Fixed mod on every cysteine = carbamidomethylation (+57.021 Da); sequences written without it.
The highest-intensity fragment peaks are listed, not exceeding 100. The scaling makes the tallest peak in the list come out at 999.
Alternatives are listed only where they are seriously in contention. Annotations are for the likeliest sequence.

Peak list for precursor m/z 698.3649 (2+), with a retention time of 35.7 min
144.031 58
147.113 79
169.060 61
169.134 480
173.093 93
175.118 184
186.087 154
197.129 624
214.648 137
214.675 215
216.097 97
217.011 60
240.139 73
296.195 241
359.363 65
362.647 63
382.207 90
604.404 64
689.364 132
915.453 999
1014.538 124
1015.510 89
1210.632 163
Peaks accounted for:
175.118	y1
689.364	y7
915.453	y9
1210.632	y12
186.087	b2
382.207	b4
169.060	b2-NH3
169.134	internal PV-CO
197.129	internal PV
216.097	internal GSA
296.195	internal PVV
Candidate sequences:
* GQPVVPEGSAGIER, probability 0.90
PTMs: none
Elemental formula: C59H98N18O21
Backbone bonds with an ion: 5 of 13
Source protein: Probable lipoprotein aminopeptidase LpqL (lpqL, P96264)
Protein positions: 369-382
Protein's organism: Mycobacterium tuberculosis
Neutral mass: 1394.715 Da
Residues whose order the peaks leave open: G1-Q2, P3-V4, P6-E7, G8-E13

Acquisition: Source organism: Mycobacterium tuberculosis. Experimental condition: material: cells; medium: Middlebrook 7H9 with OADC; extract: whole-cell lysate, in-gel trypsin digest. Peptides were generated by digestion with trypsin. The instrument used was Q Exactive.